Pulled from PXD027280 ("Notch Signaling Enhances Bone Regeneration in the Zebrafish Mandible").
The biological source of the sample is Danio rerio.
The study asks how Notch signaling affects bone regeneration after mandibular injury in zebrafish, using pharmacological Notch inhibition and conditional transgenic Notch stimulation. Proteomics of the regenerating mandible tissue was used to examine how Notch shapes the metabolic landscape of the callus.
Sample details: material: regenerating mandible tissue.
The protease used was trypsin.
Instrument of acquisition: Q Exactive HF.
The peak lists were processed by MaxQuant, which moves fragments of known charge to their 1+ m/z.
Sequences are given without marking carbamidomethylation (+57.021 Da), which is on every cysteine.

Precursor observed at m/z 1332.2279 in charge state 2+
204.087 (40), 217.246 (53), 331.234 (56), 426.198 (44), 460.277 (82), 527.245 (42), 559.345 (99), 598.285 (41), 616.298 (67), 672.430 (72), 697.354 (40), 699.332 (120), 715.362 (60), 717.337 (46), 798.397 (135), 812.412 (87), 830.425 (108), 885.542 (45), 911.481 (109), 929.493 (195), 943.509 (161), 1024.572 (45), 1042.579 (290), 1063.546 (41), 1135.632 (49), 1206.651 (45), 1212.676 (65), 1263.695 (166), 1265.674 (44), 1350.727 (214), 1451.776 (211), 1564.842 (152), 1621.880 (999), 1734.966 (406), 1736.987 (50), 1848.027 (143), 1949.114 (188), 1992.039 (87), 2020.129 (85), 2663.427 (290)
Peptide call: VPGTSTTATLIGLTSGASYNVIVEALK
Est. probability: 99%
Formula: C118H199N29O40
Error: -0.6 ppm
Intensity explained: 67%
Bonds covered: 13 of 26
From protein: Fibronectin (fn1b, A2CEW3)
Protein positions: 2270-2296
Protein's organism: Danio rerio
Observed mass: 2662.441 Da
Residues whose order the peaks leave open: V1-T7, T9-L10, G12-L13, G16-A17, S18-Y19, N20-V21, A25-K27
Peak annotations:
y3: 331.234
y4: 460.277
y5: 559.345
y6: 672.430
b8-18: 697.354
b8: 715.362
b9-18: 798.397
y8: 885.542
b10-18: 911.481
b10: 929.493
b11-18: 1024.572
b11: 1042.579
y10: 1135.632
b13: 1212.676
y12: 1263.695
y13: 1350.727
y14: 1451.776
y16: 1621.880
y17: 1734.966
b21: 1992.039
y20: 2020.129